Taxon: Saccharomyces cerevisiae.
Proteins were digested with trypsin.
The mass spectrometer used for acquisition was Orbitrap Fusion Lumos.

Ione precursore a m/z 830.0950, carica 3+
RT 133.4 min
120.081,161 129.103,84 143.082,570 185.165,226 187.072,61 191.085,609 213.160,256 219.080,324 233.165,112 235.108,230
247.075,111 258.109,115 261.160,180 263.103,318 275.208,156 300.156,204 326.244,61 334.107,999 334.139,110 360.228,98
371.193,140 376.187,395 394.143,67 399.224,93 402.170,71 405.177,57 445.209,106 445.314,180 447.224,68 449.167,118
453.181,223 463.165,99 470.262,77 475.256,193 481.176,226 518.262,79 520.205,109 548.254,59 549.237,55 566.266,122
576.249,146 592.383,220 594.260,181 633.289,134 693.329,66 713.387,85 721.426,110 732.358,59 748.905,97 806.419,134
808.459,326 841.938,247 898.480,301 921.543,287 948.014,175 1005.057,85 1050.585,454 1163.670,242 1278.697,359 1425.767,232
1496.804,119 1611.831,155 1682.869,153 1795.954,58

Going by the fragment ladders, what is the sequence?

At charge 3+, a precursor m/z of 830.0950 gives a neutral mass of 2487.263 Da.

y ladder (C-terminus first), start = water + proton (19.018):
y2 275.208: +256.190 = a mass that would fit K + K
y4 445.314: +170.106 = possibly A + V, or G + L/I (order not shown)
y5 592.383: +147.069 = F
y6 721.426: +129.043 = E
y7 808.459: +87.033 = S
y8 921.543: +113.084 = L/I
y9 1050.585: +129.042 = E
y10 1163.670: +113.085 = L/I
y11 1278.697: +115.027 = D
y12 1425.767: +147.070 = F
y13 1496.804: +71.037 = A
y14 1611.831: +115.027 = D
y15 1682.869: +71.038 = A
y16 1795.954: +113.085 = L/I
From the last y ion to the whole peptide (MH+): 692.32 = a gap that this step does not resolve

From the N-terminus, the b series, with one proton (1.007) as its origin:
b2 219.080: +218.073 = possibly A + M(+15.99), or M + S (order not shown)
b3 334.107: +115.027 = D
b4 481.176: +147.069 = F
b5 594.260: +113.084 = L/I
b6 693.329: +99.069 = V
b7 806.419: +113.090 = L/I

Reading, N- to C-terminus: (218.073 Da)DFLVLADAFDLELSEF(170.106 Da)(256.190 Da) (unresolved stretches are given as masses). Leu and Ile weigh the same, so both are written L.

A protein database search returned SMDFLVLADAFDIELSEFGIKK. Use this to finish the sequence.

Gap 218.073 -> SM (218.073)
Gap 170.106 -> GI (170.106)
Gap 256.190 -> KK (256.190)
Whole peptide: calculated 2487.261 Da, measured 2487.263.

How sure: confident
Labelled peaks: 275.208 is y2; 445.314 is y4; 592.383 is y5; 721.426 is y6; 808.459 is y7; 921.543 is y8; 1050.585 is y9; 1163.670 is y10; 1278.697 is y11; 1425.767 is y12; 713.387 is y12 2+; 1496.804 is y13; 748.905 is y13 2+; 1611.831 is y14; 1682.869 is y15; 841.938 is y15 2+; 1795.954 is y16; 898.480 is y16 2+; 948.014 is y17 2+; 219.080 is b2; 334.107 is b3; 481.176 is b4; 594.260 is b5; 693.329 is b6; 806.419 is b7; 129.103 is y1-H2O; 463.165 is b4-H2O; 576.249 is b5-H2O; 191.085 is a2; 453.181 is a4; 566.266 is a5; 185.165 is int(LV-CO); 187.072 is int(AD); 213.160 is int(LV); 233.165 is int(FL-CO); 235.108 is int(DF-CO); 247.075 is int(MD); 258.109 is int(ADA); 261.160 is int(FL); 263.103 is int(DF); 300.156 is int(LAD); 326.244 is int(LVL); 334.139 is int(DAF); 360.228 is int(FLV); 371.193 is int(LADA); 376.187 is int(DFL); 394.143 is int(MDF); 399.224 is int(VLAD); 405.177 is int(ADAF); 447.224 is int(AFDI); 449.167 is int(DAFD); 475.256 is int(DFLV); 120.081 is Imm-F